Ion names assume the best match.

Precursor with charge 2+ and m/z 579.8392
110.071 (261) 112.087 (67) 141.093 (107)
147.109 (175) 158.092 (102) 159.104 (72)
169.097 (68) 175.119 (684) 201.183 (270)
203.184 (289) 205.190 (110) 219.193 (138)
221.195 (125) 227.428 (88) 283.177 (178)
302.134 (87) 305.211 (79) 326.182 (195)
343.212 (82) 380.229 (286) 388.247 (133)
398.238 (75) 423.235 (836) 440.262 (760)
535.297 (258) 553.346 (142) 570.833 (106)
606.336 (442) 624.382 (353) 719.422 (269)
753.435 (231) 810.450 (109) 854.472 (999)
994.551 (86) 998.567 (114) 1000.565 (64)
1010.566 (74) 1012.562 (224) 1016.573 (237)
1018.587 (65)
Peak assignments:
y(1) +R 175.12
y(3) +PA 343.21
y(4) +P 440.26
y(5) +L 553.35
y(6) +A 624.38
y(7) +E 753.44
b(2) +(itraq8)-TE 535.30
b(3) +A 606.34
b(4) +L 719.42
y(1)-17 158.09
y(3)-17 326.18
y(4)-17 423.24
p-18^2 570.83
PA internal 169.10
immonium R-17 112.09
tag ion 305.21
ID: (itraq8)-TEALPPAR (near certain)
PTMs: an iTRAQ 8-plex tag on the N-terminus; Molecular formula: C44[13C]7H87N14[15N]O15; Theoretical neutral mass: 1157.6711 Da; Matched intensity: 52%; Bond coverage: 6 of 7; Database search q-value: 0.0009; Measured neutral mass: 1157.664 Da; Residues the ladder does not order: P6-A7

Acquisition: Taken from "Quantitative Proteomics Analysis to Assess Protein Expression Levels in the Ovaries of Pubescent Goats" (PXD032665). Sampled organism(s): Capra hircus. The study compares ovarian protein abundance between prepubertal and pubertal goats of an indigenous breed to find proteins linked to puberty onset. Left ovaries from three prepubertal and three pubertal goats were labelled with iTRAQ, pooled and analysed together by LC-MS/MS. Proteolytic enzyme: trypsin. Mass spectrometer: Q Exactive HF.